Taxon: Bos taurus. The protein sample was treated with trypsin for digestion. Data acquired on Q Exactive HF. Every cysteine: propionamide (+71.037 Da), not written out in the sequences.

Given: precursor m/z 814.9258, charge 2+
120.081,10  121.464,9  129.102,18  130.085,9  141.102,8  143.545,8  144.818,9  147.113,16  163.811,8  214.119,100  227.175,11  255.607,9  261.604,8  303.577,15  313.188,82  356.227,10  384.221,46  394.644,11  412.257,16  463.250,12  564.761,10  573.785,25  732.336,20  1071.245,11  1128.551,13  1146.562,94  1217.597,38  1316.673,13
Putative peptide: VNVVAPGFIHTDMTK (confidence 0.90)
Theoretical neutral mass: 1627.8392 Da
Explained intensity: 71%
Source protein: 3-oxoacyl-[acyl-carrier-protein] reductase (CBR4, A4IFA7)
Measured neutral mass: 1627.837 Da
Ion assignments: imm F = 120.081 | y1-H2O = 129.102 | y1-NH3 = 130.085 | y1 = 147.113 | b2 = 214.119 | b3 = 313.188 | b4 = 412.257 | y10²⁺ = 573.785 | y6 = 732.336 | y10-H2O = 1128.551 | y10 = 1146.562 | y11 = 1217.597 | y12 = 1316.673